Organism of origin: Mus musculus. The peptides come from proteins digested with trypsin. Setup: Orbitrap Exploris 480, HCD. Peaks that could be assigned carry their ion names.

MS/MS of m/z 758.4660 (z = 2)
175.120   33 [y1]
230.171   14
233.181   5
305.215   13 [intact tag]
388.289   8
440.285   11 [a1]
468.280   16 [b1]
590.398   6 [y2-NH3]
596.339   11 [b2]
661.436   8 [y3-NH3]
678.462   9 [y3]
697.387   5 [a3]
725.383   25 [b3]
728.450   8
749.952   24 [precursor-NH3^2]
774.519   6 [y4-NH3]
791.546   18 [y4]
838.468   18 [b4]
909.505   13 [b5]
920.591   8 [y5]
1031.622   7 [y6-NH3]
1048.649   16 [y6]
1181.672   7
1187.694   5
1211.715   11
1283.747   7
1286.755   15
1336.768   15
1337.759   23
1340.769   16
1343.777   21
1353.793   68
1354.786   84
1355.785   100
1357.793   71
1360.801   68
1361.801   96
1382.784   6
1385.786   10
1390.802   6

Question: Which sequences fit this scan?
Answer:
1. [+304.2071]-YQEIAK[+304.2071]R, 99%